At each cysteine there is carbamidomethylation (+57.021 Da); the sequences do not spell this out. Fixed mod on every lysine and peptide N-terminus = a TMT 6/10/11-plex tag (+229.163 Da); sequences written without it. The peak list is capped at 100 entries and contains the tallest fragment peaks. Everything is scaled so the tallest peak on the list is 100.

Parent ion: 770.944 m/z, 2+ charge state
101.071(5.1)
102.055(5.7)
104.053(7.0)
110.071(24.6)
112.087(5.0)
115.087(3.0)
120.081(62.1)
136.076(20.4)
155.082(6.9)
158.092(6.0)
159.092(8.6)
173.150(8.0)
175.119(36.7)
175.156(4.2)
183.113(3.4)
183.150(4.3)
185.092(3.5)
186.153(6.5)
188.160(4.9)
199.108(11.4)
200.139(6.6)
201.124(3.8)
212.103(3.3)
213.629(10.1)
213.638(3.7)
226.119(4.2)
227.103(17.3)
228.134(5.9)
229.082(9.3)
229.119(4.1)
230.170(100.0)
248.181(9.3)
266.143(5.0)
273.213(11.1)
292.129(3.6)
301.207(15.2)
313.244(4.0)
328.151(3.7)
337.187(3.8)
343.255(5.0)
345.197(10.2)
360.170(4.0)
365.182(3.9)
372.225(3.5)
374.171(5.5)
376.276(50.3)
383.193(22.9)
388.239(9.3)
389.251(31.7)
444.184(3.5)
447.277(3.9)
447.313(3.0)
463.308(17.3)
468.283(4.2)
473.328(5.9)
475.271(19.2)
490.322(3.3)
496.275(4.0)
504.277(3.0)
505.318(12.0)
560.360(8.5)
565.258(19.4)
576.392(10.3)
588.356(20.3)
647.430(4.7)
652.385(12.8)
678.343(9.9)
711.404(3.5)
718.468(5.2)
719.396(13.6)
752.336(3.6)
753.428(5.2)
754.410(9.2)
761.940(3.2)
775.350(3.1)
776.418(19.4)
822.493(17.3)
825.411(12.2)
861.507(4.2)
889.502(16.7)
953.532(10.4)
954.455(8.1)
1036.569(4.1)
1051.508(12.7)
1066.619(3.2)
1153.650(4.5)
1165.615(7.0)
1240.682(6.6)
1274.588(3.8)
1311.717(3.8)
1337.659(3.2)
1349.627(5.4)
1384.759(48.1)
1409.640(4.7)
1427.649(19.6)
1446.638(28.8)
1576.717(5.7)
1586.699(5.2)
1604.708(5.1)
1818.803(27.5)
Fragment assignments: 376.276 [y1 +K], 505.318 [y2 +E], 652.385 [y3 +F], 822.493 [y5 +GL], 953.532 [y6 +M], 1066.619 [y7 +L], 1153.650 [y8 +S], 1240.682 [y9 +S], 301.207 [b1 +A], 388.239 [b2 +S], 475.271 [b3 +S], 588.356 [b4 +L], 719.396 [b5 +M], 776.418 [b6 +G], 889.502 [b7 +L], 1036.569 [b8 +F], 1165.615 [b9 +E], 273.213 [a1], 447.277 [a3], 560.360 [a4], 861.507 [a7], 761.940 [prec-18^2+], 102.055 [imm E], 104.053 [imm M], 120.081 [imm F], 230.170 [whole tag]
Possible peptides:
#1 ASSLMGLFEK [confident, 99%]
Theoretical neutral mass: 1539.8736 Da
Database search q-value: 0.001
Source protein: Rab GDP dissociation inhibitor beta (GDI2, P50395)
Neutral mass: 1539.873 Da
Cleavage: one end was not made by the enzyme
Order not shown by the fragments: none

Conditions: This sample is of Homo sapiens origin. Recorded for this sample: material: esophageal biopsy; multiplexed: Barrett's esophagus, paired adjacent normal and non-Barrett's control biopsies. Cleavage enzyme: trypsin. The mass spectrometer was Q Exactive HF-X. Fragment m/z values are singly charged equivalents where a charge could be assigned, and as recorded otherwise.